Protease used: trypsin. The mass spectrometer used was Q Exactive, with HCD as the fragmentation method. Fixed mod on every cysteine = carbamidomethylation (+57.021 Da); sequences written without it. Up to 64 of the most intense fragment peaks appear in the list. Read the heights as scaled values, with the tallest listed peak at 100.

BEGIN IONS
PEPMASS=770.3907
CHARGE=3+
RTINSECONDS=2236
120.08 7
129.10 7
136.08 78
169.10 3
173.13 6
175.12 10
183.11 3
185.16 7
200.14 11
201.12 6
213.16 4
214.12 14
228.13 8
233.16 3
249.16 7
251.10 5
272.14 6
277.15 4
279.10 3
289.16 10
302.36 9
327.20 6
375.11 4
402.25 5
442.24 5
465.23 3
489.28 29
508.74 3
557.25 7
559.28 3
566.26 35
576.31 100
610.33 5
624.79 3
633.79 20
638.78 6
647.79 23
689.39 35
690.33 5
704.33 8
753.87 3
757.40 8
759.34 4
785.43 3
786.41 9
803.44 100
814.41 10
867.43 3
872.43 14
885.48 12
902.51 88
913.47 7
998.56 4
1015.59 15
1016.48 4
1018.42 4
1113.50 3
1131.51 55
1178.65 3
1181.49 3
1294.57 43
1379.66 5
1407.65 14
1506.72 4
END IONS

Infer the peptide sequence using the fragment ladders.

The precursor appears at m/z 770.3907 with charge 3+; its neutral mass is 2308.150 Da.

y ladder, starting at 19.018 for water plus a proton, read from the C-terminus:
y1 175.12: +156.10 = R
y2 289.16: +114.04 = N
y3 402.25: +113.09 = L/I
y4 489.28: +87.03 = S
y5 576.31: +87.03 = S
y6 689.39: +113.08 = L/I
y7 803.44: +114.05 = N
y8 902.51: +99.07 = V
y9 1015.59: +113.08 = L/I
y10 1178.65: +163.06 = Y
MH+ exceeds the last y ion by 1130.51, corresponding to residues not identified by this step

b series | from N-terminus | start H+ (1.007):
b(n) 442.24: +441.23 = residues not identified by this step
b(n) 610.33: +168.09 = a mass that would fit A + P
b(n) 757.40: +147.07 = F
b(n) 872.43: +115.03 = D
b(n) 1016.48: +144.05 = a mass that would fit G + S
b(n) 1131.51: +115.03 = D
b(n) 1294.57: +163.06 = Y
b(n) 1407.65: +113.08 = L/I
b(n) 1506.72: +99.07 = V

Partial sequence: <441.23><168.09>FD<144.05>DYLVNLSSLNR. L stands for leucine or isoleucine, which have the same mass.

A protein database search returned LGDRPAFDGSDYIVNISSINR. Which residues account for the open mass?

LGDR accounts for the 441.23 gap (calc. 441.234).
PA accounts for the 168.09 gap (calc. 168.090).
GS accounts for the 144.05 gap (calc. 144.053).
Whole peptide: calculated 2308.145 Da, measured 2308.150.

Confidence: near certain
Fragment ions:
ion	m/z
imm F	120.08
imm Y	136.08
int PA	169.10
int IS-CO	173.13
y_1	175.12
int IS-H2O	183.11
int IV-CO	185.16
int NI-CO	200.14
int IS	201.12
int IV	213.16
int VN	214.12
int NI	228.13
int YI-CO	249.16
int DY-CO	251.10
y_2-NH3	272.14
int YI	277.15
int DY	279.10
y_2	289.16
int IVN	327.20
int DGSD	375.11
y_3	402.25
b_4	442.24
b_9++	465.23
y_4	489.28
b_10++	508.74
b_11-H2O++	557.25
y_5-NH3	559.28
b_11++	566.26
y_5	576.31
b_6	610.33
b_12-H2O++	638.78
b_12++	647.79
y_6	689.39
b_13++	704.33
b_14++	753.87
b_7	757.40
y_7-H2O	785.43
y_7-NH3	786.41
y_7	803.44
b_16++	867.43
b_8	872.43
y_8-NH3	885.48
y_8	902.51
y_9-NH3	998.56
y_9	1015.59
b_10	1016.48
b_11-H2O	1113.50
b_11	1131.51
y_10	1178.65
b_12	1294.57
a_13	1379.66
b_13	1407.65
b_14	1506.72